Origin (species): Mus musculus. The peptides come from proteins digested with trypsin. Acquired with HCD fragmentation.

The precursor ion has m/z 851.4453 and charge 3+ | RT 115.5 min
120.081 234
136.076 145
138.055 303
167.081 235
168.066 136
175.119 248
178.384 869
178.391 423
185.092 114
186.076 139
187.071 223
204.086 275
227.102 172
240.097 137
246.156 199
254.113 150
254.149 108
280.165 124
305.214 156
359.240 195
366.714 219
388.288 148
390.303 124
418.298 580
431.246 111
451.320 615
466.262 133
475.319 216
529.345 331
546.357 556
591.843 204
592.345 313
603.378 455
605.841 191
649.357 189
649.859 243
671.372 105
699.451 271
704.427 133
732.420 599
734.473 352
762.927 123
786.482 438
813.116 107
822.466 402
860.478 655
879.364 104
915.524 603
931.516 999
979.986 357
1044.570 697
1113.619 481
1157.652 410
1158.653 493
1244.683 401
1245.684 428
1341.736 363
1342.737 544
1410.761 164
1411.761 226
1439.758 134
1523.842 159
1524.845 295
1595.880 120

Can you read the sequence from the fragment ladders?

Neutral precursor mass: 2551.314 Da, from m/z 851.4453 at charge 3+.

Start at 19.018 (water plus a proton) and follow the y series from the C-terminus:
y1 175.119: +156.101 = R
y2 246.156: +71.037 = A
y3 359.240: +113.084 = L/I
y5 529.345: +170.105 = maybe A + V, or G + L/I; order not shown
y7 699.451: +170.106 = maybe A + V, or G + L/I; order not shown
y8 786.482: +87.031 = S
y9 915.524: +129.042 = E
y11 1157.652: +242.128 = maybe E + L/I; order not shown
y12 1244.683: +87.031 = S
y13 1341.736: +97.053 = P
MH+ minus the last y ion: 1210.59 = an unassigned stretch

Here is the b series, read from the N-terminus and starting from a proton (1.007):
b1 418.298: +417.291 = L/I with the terminal +304.21
b2 475.319: +57.021 = G
b3 546.357: +71.038 = A
b4 603.378: +57.021 = G
b5 732.420: +129.042 = E
b6 860.478: +128.058 = Q
b7 931.516: +71.038 = A

Between the cleavages of b 931.516 and y 1341.736, by the precursor mass: 280.08 = an unassigned stretch

Reading, N- to C-terminus: (tmtpro)-LGAGEQA{280.08}PS{242.128}ES{170.106}{170.105}LAR (unresolved stretches are given as masses). Any L could be I.

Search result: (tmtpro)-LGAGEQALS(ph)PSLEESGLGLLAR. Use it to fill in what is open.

LS(ph) weighs 280.082, for the gap of 280.08.
LE weighs 242.127, for the gap of 242.128.
GL weighs 170.106, for the gap of 170.106.
GL weighs 170.106, for the gap of 170.105.
The peptide's calculated mass is 2551.322 Da.

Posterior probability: 0.99
Assignments: internal-PS-H2O (167.081), y1 (175.119), internal-PS (185.092), internal-GE (187.071), y2 (246.156), whole tag (305.214), y3 (359.240), a1 (390.303), b1 (418.298), b2 (475.319), y5 (529.345), b3 (546.357), b4 (603.378), y13++ (671.372), y7 (699.451), a5 (704.427), b5 (732.420), y8 (786.482), b6 (860.478), y9 (915.524), b7 (931.516), b9-H3PO4 (1113.619), y11 (1157.652), y11 isotope (1158.653), y12 (1244.683), y12 isotope (1245.684), y13 (1341.736), y13 isotope (1342.737), y15-H3PO4 (1523.842)